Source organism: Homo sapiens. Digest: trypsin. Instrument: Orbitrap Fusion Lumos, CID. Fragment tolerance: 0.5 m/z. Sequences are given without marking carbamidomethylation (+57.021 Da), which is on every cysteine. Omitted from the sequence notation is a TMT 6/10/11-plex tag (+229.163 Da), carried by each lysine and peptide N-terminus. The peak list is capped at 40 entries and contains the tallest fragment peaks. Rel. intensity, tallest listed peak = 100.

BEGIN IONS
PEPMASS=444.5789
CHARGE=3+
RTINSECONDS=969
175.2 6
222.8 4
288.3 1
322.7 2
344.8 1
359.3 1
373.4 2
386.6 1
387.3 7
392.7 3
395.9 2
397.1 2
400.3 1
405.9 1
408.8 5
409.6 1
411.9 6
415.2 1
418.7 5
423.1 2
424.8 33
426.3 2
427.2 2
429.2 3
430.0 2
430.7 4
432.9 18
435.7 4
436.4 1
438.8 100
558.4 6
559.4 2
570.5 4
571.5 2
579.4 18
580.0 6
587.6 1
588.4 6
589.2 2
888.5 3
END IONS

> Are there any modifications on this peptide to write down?
No, none to report.

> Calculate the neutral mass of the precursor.
It comes to 1330.715 Da, via (m/z − 1.00728) × 3.

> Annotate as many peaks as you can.
y1 (175.2); y3(2+) (222.8); b4(2+) (387.3); y3-H2O (426.3); b5-H2O(2+) (435.7); prec-H2O(3+) (438.8); b7-H2O(2+) (570.5); b7(2+) (579.4); b5 (888.5)

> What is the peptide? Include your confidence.
EREEDLRR, 99%

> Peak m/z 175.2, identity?
Peak m/z 175.2 -> y1: the last residue (R), charge 1+.